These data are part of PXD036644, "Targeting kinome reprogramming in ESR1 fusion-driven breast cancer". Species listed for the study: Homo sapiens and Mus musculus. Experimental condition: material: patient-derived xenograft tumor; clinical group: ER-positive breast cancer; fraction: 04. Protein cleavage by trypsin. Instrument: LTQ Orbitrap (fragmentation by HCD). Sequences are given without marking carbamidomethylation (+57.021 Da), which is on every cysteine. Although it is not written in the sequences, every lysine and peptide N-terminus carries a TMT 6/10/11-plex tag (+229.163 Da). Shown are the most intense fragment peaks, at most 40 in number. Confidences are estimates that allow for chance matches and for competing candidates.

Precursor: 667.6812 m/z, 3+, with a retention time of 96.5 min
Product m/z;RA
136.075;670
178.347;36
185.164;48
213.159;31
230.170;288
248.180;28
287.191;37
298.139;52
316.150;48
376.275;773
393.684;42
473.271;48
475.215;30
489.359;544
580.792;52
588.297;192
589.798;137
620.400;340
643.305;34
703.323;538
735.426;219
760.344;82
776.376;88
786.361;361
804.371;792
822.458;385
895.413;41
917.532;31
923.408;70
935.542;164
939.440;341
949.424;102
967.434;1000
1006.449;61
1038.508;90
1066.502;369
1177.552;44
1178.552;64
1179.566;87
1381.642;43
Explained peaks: 136.075 -> imm. Y; 185.164 -> internal-VL-CO; 213.159 -> internal-VL; 230.170 -> cleaved tag; 287.191 -> b1; 298.139 -> internal-LSD-H2O; 316.150 -> internal-LSD; 376.275 -> y1; 473.271 -> b2; 489.359 -> y2; 588.297 -> b3; 620.400 -> y3; 703.323 -> b4; 735.426 -> y4; 776.376 -> a5; 786.361 -> b5-H2O; 804.371 -> b5; 822.458 -> y5; 917.532 -> y6-H2O; 935.542 -> y6; 939.440 -> a6; 949.424 -> b6-H2O; 967.434 -> b6; 1038.508 -> a7; 1066.502 -> b7; 1381.642 -> b10
Suggested sequence: GWDDTYVLSDMLK - almost certain
Mods: only the fixed ones; Monoisotopic mass: 2000.0331 Da; Explained intensity: 90%; Bond coverage: 12 of 12; Precursor neutral mass: 2000.022 Da